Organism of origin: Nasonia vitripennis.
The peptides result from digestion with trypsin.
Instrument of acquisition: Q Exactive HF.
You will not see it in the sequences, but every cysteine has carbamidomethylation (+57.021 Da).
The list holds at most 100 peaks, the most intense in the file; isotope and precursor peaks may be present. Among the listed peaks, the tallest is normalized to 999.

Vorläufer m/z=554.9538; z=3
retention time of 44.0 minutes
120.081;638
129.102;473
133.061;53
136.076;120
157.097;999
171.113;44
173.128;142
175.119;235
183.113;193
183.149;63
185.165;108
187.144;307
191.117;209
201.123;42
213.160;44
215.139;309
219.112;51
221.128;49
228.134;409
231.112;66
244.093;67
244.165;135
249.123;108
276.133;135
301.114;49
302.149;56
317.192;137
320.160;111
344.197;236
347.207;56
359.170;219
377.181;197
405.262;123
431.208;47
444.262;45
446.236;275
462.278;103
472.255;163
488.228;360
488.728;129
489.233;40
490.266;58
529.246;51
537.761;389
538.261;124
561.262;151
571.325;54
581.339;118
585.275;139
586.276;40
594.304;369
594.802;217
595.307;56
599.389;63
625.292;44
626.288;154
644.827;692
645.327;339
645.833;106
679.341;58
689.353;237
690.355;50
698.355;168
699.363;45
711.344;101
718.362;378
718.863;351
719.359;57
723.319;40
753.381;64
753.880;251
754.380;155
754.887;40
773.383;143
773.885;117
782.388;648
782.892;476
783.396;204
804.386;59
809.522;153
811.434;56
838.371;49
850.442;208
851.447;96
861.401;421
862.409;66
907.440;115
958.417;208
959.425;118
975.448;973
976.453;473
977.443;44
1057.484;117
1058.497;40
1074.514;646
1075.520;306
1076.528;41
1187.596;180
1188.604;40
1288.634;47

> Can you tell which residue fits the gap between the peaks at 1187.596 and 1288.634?
The gap is 101.038, which matches threonine (T), residue mass 101.048.

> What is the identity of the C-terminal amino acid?
Arginine, i.e. R.

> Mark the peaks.
y1 +R = 175.12, y3 +AA = 317.19, y4 +E = 446.24, y5 +D = 561.26, y6 +K = 689.35, y7 +D = 804.39, y8 +G = 861.40, y8^2+ = 431.21, y9 +N = 975.45, y9^2+ = 488.23, y10 +V = 1074.51, y10^2+ = 537.76, y11 +L = 1187.60, y11^2+ = 594.30, y12 +T = 1288.63, y12^2+ = 644.83, y13^2+ +F = 718.36, y14^2+ +A = 753.88, y15^2+ +G = 782.39, b2 +VG = 157.10, b3 +A = 228.13, y9-NH3 = 958.42, y10-NH3 = 1057.48, y10-NH3^2+ = 529.25, y15-H2O^2+ = 773.38, b6-H2O = 571.33, a2 = 129.10, LV-CO internal = 185.17, TL-CO internal = 187.14, AF-CO internal = 191.12, LV internal = 213.16, TL internal = 215.14, AF internal = 219.11, FT-CO internal = 221.13, FT-H2O internal = 231.11, FT internal = 249.12, GAF internal = 276.13, AFT-H2O internal = 302.15, AFT internal = 320.16, GAFT internal = 377.18, immonium F = 120.08, y9^2+ iso1 = 488.73, y9^2+ iso2 = 489.23, y10^2+ iso1 = 538.26, y11^2+ iso1 = 594.80, y11^2+ iso2 = 595.31, y12^2+ iso1 = 645.33, y12^2+ iso2 = 645.83, y6 iso1 = 690.36, y13^2+ iso1 = 718.86, y13^2+ iso2 = 719.36, y14^2+ iso1 = 754.38, y14^2+ iso2 = 754.89, y15-H2O^2+ iso1 = 773.89, y15^2+ iso1 = 782.89, y15^2+ iso2 = 783.40, y8 iso1 = 862.41, y9-NH3 iso1 = 959.43, y9 iso1 = 976.45, y10 iso1 = 1075.52, y10 iso2 = 1076.53, y11 iso1 = 1188.60

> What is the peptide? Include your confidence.
VGAFTLVNGDKDEAAR - confident